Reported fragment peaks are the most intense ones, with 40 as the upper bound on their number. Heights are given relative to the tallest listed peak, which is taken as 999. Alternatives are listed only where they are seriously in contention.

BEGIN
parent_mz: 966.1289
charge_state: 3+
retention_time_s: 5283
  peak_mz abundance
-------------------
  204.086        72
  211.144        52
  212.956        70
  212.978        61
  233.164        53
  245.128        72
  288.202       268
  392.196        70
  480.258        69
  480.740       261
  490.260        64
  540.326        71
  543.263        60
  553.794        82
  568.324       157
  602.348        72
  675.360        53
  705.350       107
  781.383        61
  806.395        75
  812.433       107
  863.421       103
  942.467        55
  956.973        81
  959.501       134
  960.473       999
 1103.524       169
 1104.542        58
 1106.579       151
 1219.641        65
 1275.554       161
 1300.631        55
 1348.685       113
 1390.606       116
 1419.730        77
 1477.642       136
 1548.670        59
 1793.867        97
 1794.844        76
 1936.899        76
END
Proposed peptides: {"GTRPGVPFFFLEASDGDE(me)PGTTNSDLR": "90%"}
Modifications: methylation on E18
Formula: C127H190N34O44
Monoisotopic mass: 2895.3675 Da
Backbone bonds with an ion: 15 of 26
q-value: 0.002
Organism: Bos taurus
Neutral mass: 2895.365 Da
Residues whose order the peaks leave open: G1-V6, P7-F8, D15-D17, T22-N23, S24-D25, L26-R27
Marked peaks:
| m/z | ion |
|---|---|
| 245.128 | int(PF) |
| 288.202 | y2 |
| 392.196 | int(PFF) |
| 480.258 | b9²⁺ |
| 480.740 | y9²⁺ |
| 490.260 | y4 |
| 540.326 | a6 |
| 543.263 | y10-H2O²⁺ |
| 553.794 | b10²⁺ |
| 568.324 | b6 |
| 705.350 | y6 |
| 806.395 | y7 |
| 812.433 | b8 |
| 863.421 | y8 |
| 942.467 | b9-NH3 |
| 959.501 | b9 |
| 960.473 | y9 |
| 1103.524 | y10 |
| 1106.579 | b10 |
| 1219.641 | b11 |
| 1348.685 | b12 |
| 1390.606 | y13 |
| 1419.730 | b13 |
| 1477.642 | y14 |
| 1548.670 | y15 |
| 1793.867 | b17 |
| 1936.899 | b18 |

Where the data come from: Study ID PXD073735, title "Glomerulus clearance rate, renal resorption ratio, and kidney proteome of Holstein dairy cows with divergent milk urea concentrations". Origin (species): Bos taurus. Recorded for this sample: strain: German Holstein; material: kidney cortex and medulla; medium: total mixed ration, 15% crude protein. The enzyme used for digestion was trypsin. The mass spectrometer was Q Exactive HF.